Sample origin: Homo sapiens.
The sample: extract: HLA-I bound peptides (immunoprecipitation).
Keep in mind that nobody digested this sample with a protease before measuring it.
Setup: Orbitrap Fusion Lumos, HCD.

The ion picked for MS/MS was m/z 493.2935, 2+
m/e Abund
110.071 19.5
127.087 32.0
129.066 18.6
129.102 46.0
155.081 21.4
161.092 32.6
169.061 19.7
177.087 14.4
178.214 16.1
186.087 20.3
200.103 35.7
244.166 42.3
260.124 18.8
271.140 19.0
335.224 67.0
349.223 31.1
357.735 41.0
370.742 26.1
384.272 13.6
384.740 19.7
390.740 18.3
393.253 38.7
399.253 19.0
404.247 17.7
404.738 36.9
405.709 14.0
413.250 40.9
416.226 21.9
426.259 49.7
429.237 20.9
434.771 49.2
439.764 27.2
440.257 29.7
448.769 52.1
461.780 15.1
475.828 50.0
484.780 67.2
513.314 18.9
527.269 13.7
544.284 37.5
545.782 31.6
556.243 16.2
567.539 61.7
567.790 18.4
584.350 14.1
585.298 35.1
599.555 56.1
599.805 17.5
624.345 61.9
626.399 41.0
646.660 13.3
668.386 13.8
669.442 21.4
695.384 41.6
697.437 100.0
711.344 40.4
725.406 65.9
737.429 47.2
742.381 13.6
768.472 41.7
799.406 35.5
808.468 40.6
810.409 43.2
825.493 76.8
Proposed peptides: {"RVKELAQAA": "secure"}
Formula: C42H76N14O13; Precursor mass error: +0.8 ppm; Backbone bonds with an ion: 6 of 8; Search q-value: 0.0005; Source protein: Ubinuclein-1 (UBN1, Q9NPG3); Organism: Homo sapiens; Observed mass: 984.572 Da; Order not shown by the fragments: R1-K3
Identified fragments: 161.092 y2; 271.140 y3-H2O; 349.223 b6++; 384.272 b3; 404.247 b7-H2O++; 404.738 b7-NH3++; 413.250 b7++; 439.764 b8-H2O++; 440.257 b8-NH3++; 448.769 b8++; 484.780 p-NH3++; 513.314 b4; 626.399 b5; 669.442 a6; 697.437 b6; 808.468 b7-NH3; 825.493 b7